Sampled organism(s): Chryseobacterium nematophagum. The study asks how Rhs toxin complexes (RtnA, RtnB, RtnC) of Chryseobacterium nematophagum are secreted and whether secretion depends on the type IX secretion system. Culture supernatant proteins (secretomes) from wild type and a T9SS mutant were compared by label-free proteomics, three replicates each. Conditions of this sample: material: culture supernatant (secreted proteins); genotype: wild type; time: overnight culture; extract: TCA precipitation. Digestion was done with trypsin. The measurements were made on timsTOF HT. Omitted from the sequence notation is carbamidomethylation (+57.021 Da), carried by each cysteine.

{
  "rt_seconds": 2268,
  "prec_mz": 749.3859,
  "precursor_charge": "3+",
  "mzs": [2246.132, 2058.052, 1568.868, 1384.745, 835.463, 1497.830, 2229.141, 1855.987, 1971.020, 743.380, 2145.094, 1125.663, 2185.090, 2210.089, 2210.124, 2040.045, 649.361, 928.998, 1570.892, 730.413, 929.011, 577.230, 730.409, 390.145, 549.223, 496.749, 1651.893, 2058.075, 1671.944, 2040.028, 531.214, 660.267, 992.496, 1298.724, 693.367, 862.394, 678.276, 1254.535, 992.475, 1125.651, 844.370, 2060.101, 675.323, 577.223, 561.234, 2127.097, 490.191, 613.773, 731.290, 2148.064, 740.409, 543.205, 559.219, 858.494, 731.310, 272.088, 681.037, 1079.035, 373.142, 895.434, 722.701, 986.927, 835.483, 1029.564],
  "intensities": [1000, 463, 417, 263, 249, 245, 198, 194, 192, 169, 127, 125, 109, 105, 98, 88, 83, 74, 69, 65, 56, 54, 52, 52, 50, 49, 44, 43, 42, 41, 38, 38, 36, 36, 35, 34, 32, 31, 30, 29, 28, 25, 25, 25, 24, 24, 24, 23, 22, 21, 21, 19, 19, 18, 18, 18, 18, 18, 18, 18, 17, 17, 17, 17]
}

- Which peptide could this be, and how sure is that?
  {"TSSDWTALSGDGPLKPSQATVK": 0.99}

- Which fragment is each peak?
  internal SDWT (490.191) | b5-H2O (559.219) | b5 (577.223) | y13++ (649.361) | b6-H2O (660.267) | b6 (678.276) | y7 (730.409) | y15-H2O++ (740.409) | parent-H2O+++ (743.380) | y17++ (835.463) | b8 (862.394) | b20-NH3++ (992.475) | y11 (1125.663) | y14 (1384.745) | y15 (1497.830) | y16 (1568.868) | y17-H2O (1651.893) | y18 (1855.987) | y19 (1971.020) | y20-H2O (2040.045) | y20 (2058.052) | y21-H2O (2127.097) | y21 (2145.094) | parent (2246.132)

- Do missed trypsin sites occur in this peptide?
  None were missed.

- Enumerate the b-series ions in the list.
  b5, b6 and b8.

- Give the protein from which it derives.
  GEVED domain-containing protein (D1631_15790, A0A3M7TI95), residues 2339 to 2360 (not unique: other genes encoding it, 1).

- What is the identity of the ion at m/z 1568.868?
  The annotation at m/z 1568.868 is y16, which stands for the last 16 residues (ALSGDGPLKPSQATVK), charge 1+.